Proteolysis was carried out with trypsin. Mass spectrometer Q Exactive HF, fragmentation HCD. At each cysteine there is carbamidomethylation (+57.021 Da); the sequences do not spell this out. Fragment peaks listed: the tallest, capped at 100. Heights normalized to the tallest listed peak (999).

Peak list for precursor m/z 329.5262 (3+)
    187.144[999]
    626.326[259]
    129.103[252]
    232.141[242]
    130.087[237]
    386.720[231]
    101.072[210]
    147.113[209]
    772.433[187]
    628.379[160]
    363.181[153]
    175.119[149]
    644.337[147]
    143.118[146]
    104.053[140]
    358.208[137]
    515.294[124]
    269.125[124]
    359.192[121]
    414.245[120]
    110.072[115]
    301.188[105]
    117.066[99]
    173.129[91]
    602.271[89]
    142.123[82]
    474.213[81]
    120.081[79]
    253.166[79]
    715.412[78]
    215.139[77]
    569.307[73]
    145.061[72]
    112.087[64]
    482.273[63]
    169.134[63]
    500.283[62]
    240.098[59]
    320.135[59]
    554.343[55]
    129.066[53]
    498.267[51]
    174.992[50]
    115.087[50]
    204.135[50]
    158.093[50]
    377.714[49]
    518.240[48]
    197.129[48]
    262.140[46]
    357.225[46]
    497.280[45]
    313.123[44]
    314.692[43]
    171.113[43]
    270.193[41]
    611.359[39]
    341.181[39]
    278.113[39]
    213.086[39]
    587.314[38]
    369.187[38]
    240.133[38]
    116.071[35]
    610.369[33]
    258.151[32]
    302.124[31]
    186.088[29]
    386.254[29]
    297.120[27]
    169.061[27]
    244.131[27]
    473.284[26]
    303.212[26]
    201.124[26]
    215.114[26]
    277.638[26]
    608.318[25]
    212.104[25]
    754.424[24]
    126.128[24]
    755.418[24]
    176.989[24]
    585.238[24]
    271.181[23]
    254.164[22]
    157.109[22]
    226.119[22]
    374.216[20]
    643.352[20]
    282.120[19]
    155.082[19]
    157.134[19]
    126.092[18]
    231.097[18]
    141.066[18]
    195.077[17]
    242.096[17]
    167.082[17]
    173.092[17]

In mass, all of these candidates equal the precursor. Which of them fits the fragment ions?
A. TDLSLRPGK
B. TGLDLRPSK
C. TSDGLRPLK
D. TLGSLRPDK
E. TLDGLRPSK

D fits best.

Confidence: 99%
What each peak is: a_2 at 187.14; y_1-H2O at 129.10; y_1-NH3 at 130.09; y_7++ at 386.72; y_1 at 147.11; y_7 at 772.43; b_6 at 628.38; y_6++ at 358.21; y_4 at 515.29; b_4 at 359.19; internal GSLR at 414.25; y_6 at 715.41; b_2 at 215.14; R-NH3 immonium at 112.09; internal LRPD at 482.27; y_4-NH3 at 498.27; y_7-H2O++ at 377.71; b_2-H2O at 197.13; y_2 at 262.14; internal SLR at 357.23; y_4-H2O at 497.28; b_6++ at 314.69; b_4-H2O at 341.18; internal RPD at 369.19; b_6-H2O at 610.37; y_4++ at 258.15; y_2-H2O at 244.13; y_7-H2O at 754.42